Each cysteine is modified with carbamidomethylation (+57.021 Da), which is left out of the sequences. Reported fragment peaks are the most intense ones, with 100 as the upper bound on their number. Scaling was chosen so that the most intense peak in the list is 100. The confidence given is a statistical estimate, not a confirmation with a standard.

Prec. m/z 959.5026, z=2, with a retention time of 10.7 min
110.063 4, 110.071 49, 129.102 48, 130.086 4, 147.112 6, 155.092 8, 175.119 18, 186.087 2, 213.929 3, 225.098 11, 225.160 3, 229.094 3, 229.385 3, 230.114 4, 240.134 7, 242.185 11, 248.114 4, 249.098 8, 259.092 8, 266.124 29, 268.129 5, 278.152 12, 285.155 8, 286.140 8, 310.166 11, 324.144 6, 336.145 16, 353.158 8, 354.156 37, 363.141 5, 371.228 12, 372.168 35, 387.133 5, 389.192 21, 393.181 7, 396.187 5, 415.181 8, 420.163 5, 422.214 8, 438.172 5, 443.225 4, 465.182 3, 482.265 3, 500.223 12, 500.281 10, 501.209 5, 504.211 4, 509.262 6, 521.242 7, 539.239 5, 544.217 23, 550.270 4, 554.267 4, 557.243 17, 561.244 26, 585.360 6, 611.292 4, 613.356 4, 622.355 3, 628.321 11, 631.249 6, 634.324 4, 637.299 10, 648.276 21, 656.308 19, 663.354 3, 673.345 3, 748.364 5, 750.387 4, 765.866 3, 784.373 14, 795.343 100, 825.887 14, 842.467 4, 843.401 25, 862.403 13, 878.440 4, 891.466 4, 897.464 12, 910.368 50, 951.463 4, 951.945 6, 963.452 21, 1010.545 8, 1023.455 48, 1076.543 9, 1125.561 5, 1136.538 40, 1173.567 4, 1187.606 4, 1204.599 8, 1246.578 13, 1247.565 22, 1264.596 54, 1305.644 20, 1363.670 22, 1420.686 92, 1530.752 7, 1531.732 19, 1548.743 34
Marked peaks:
y1-H2O 129.102
y1-NH3 130.086
y1 147.112
b2-NH3 225.160
b2 242.185
y2 278.152
b3 371.228
y3 393.181
b4-H2O 482.265
y4-NH3 504.211
y4 521.242
a5 585.360
b5 613.356
y5 634.324
y6 748.364
y13-NH3 2+ 765.866
b7 842.467
y7 862.403
y8 963.452
y9 1076.543
y10 1204.599
y11 1305.644
y13-NH3 1530.752
ID: LKEEITQLTNNLQDMK (90%)
Modifications: none
Formula: C81H140N22O29S
Monoisotopic mass: 1916.9877 Da
Mass error: +1.5 ppm
Residues whose order the peaks leave open: L1-K2, E4-I5

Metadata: Enzyme: trypsin. What were the spectra measured on? Orbitrap Fusion Lumos.